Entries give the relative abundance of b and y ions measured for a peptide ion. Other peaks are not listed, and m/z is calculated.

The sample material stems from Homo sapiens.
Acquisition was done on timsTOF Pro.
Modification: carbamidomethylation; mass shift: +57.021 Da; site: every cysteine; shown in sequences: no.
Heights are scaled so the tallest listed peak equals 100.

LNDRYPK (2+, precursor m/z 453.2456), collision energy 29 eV
499.262 54 b4
563.330 67 y4
662.326 61 b5
678.357 47 y5
792.400 100 y6

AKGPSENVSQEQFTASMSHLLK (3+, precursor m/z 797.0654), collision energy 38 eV
392.203 100 b8^2+
494.268 70 y9^2+
510.340 43 y4
564.270 93 b11^2+
570.288 38 b6
597.372 56 y5
628.299 30 b12^2+
684.331 71 b7
696.353 56 y12^2+
701.833 69 b13^2+
728.412 58 y6
752.357 42 b14^2+
783.400 46 b8
787.876 83 b15^2+
815.444 27 y7
831.392 27 b16^2+
853.433 82 y15^2+
870.432 63 b9
886.482 49 y8
987.529 54 y9
998.490 54 b10
1008.958 49 b19^2+
1095.528 42 y20^2+
1122.042 29 b21^2+
1127.533 37 b11
1134.598 51 y10
1255.591 35 b12
1262.656 5 y11
1391.699 20 y12

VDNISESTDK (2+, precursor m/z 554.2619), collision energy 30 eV
329.146 52 b3
579.262 11 y5
666.294 100 y6
779.378 46 y7
893.421 57 y8
1008.448 15 y9

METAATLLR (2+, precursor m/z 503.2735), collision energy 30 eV
261.090 100 b2
288.203 79 y2
362.138 30 b3
401.287 36 y3
502.335 33 y4
573.372 70 y5
605.260 54 b6
644.409 90 y6
745.457 98 y7
874.499 87 y8

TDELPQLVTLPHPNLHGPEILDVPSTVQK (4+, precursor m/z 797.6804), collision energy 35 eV
217.082 71 b2
346.124 7 b3
459.209 51 b4
659.372 44 y6
758.441 100 y7
986.552 54 y9
1039.555 96 y19^2+
1096.097 41 y20^2+
1099.636 52 y10
1146.621 42 y21^2+
1196.155 52 y22^2+
1228.678 34 y11
1252.697 54 y23^2+

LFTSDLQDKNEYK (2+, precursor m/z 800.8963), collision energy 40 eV
261.160 100 b2
310.176 56 y2
439.219 76 y3
553.262 44 y4
564.266 56 b5
677.350 24 b6
681.357 38 y5
924.442 42 y7
1037.526 34 y8
1152.553 6 y9
1162.574 32 b10
1239.585 34 y10
1340.633 58 y11